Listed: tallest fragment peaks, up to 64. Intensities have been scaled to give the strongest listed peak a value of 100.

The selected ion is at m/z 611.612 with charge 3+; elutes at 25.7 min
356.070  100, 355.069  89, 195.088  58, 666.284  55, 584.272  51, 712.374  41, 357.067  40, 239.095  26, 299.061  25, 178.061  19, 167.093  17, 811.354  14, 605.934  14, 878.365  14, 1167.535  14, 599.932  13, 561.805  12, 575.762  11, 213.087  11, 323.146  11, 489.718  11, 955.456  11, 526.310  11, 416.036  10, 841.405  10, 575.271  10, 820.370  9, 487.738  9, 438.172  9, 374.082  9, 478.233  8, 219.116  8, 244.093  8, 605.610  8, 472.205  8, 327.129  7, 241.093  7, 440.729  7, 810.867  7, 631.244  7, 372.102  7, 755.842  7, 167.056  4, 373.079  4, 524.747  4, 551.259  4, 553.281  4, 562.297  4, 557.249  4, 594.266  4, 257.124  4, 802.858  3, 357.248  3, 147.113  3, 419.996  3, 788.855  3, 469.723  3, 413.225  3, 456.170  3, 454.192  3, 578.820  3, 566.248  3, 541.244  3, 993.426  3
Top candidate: GHQDLDPDNEGELRHT
Match confidence: firm, 99%
Elemental formula: C74H113N25O30
Theoretical neutral mass: 1831.8085 Da
Measured neutral mass: 1831.814 Da
Explained peaks:
167.093	a2
195.088	b2
213.087	int DP
244.093	int QD
257.124	y2
323.146	b3
327.129	int PDN
413.225	y3
438.172	b4
456.170	int PDNE
469.723	y8-NH3++
472.205	int QDLD
478.233	y8++
526.310	y4
551.259	b5
575.271	y10-H2O++
575.762	y10-NH3++
584.272	y10++
605.610	precursor-H2O+++
605.934	precursor-NH3+++
666.284	b6
712.374	y6
755.842	y13++
788.855	b14++
810.867	y14-H2O++
811.354	y14-NH3++
878.365	b8
955.456	y8
1167.535	y10

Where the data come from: Organism: Homo sapiens. The technique used to fragment the peptides was HCD.